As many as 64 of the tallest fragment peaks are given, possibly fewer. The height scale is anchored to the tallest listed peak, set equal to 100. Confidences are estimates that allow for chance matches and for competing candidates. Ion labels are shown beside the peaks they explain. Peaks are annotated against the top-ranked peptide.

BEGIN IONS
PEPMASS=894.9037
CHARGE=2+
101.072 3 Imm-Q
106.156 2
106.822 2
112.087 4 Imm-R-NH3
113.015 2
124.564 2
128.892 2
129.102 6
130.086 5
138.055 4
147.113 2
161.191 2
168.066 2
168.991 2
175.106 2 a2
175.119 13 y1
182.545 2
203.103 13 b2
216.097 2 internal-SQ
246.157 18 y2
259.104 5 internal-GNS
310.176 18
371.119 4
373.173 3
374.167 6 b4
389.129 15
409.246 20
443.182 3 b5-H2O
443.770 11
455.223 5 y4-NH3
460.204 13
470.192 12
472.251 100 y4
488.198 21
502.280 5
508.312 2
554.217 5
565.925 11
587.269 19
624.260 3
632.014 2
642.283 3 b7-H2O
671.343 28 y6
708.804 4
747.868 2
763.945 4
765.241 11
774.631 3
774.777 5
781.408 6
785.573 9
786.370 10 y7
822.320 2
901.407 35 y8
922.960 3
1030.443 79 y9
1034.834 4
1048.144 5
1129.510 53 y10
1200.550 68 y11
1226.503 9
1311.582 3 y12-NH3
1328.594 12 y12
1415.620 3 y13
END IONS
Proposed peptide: TTGNSQAVEDDAQPEAR [99%]
Chemical formula: C70H113N23O32
Calculated mass: 1787.7922 Da
Precursor mass error: +0.4 ppm
Share of listed intensity explained: 64%
Bonds covered: 12 of 16
Protein match: Tetratricopeptide repeat protein (Tb10.70.5350, Q38C06)
Species: Trypanosoma brucei
Observed mass: 1787.793 Da

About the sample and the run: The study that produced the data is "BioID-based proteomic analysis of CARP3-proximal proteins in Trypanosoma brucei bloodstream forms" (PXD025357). The analysed material came from Trypanosoma brucei. The sample: material: cells; time: bloodstream form. The digest was prepared with trypsin. Instrument = Q Exactive. Where isotope peaks gave a fragment's charge, it was converted to its singly charged m/z.